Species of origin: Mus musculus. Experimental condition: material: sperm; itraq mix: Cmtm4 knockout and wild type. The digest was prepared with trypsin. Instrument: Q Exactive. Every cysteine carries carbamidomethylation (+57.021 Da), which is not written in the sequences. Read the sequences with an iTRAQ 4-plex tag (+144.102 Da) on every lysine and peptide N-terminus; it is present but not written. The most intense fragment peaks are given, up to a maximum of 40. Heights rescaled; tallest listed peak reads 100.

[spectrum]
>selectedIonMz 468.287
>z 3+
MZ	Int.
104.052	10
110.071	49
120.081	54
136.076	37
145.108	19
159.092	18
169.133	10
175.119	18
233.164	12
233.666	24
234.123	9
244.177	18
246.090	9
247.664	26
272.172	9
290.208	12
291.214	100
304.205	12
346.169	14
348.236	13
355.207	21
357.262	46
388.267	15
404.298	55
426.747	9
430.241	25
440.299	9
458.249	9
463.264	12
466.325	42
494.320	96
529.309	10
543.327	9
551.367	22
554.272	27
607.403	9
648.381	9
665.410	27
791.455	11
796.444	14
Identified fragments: 291.21 -> y_1, 494.32 -> b_3, 404.30 -> y_2, 120.08 -> imm(F), 110.07 -> imm(H), 357.26 -> b_2, 466.33 -> a_3, 665.41 -> y_4, 247.66 -> b_3²⁺, 551.37 -> y_3, 145.11 -> cleaved tag, 244.18 -> b_1, 796.44 -> y_5, 304.21 -> b_4²⁺, 104.05 -> imm(M), 426.75 -> b_6²⁺, 607.40 -> b_4, 648.38 -> y_4-NH3, 246.09 -> internal MN
Candidates, best first: {"VIHIMNFLK": 0.99}
Molecular formula: C61[13C]6H111N15[15N]2O13S
Theoretical neutral mass: 1401.8410 Da
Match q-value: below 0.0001
Protein's organism: Mus musculus
Residues whose order the peaks leave open: none